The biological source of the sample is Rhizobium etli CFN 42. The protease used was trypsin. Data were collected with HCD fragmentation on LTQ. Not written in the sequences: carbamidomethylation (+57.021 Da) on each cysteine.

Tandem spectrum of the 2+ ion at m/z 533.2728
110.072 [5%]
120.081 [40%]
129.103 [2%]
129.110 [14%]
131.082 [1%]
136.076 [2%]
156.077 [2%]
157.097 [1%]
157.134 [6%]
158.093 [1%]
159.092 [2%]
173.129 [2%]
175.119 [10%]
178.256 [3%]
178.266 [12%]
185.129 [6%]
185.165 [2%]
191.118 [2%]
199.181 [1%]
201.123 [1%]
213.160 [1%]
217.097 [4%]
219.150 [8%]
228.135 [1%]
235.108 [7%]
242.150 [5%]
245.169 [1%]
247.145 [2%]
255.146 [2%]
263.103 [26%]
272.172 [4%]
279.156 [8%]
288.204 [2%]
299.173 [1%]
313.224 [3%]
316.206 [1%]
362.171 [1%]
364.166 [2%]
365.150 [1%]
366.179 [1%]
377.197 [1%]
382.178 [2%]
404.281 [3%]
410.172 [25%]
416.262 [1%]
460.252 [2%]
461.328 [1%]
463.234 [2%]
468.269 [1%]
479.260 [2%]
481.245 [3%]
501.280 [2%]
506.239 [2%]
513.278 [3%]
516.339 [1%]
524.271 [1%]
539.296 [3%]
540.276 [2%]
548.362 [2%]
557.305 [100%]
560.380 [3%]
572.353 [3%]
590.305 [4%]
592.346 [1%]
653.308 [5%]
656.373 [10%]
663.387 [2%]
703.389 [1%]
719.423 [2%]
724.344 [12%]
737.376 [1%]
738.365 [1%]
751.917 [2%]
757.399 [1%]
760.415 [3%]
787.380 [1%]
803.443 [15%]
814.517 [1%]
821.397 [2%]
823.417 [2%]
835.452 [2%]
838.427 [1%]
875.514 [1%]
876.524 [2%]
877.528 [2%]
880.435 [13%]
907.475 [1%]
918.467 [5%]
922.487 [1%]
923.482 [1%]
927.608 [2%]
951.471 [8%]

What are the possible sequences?
1. FDFVPSTPR [99%]

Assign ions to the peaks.
imm. F at 120.081, y1-NH3 at 158.093, y1 at 175.119, internal-FV-CO at 219.150, a2 at 235.108, internal-FV at 247.145, y2-NH3 at 255.146, b2 at 263.103, y2 at 272.172, y5^2 at 279.156, internal-DFV at 362.171, a3 at 382.178, b3 at 410.172, y4 at 460.252, prec-H2O^2 at 524.271, y5-H2O at 539.296, y5-NH3 at 540.276, y5 at 557.305, y6 at 656.373, y7 at 803.443, y8 at 918.467